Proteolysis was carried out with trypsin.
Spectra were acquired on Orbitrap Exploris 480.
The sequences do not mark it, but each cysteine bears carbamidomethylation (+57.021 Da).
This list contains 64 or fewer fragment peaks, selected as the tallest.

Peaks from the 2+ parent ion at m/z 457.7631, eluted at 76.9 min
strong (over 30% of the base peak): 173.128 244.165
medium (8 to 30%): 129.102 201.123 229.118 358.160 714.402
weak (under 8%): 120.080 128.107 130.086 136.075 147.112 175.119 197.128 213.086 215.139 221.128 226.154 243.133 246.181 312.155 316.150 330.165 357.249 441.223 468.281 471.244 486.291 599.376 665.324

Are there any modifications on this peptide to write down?
No, nothing to report.

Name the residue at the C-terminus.
It is lysine (K).

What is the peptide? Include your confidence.
#1 SLDIEIPK - 99%

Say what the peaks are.
a2	173.128
y2	244.165
b2	201.123
int. DIE	358.160
int. LD	229.118
y6	714.402
y1-H2O	129.102
y1	147.112
y2-H2O	226.154
b3	316.150
y3	357.249
y5	599.376
int. IE	243.133
y4	486.291
y1-NH3	130.086
int. LDIE	471.244
int. IE-CO	215.139
y4-H2O	468.281

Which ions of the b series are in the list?
b2 and b3.

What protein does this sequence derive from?
Protein arginine N-methyltransferase 9 (PRMT9, Q6P2P2, Homo sapiens), residues 236 to 243 (shared; other genes: 1).

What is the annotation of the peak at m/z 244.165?
The peak at m/z 244.165 comes from y2, that is, the last 2 residues (PK), charge 1+.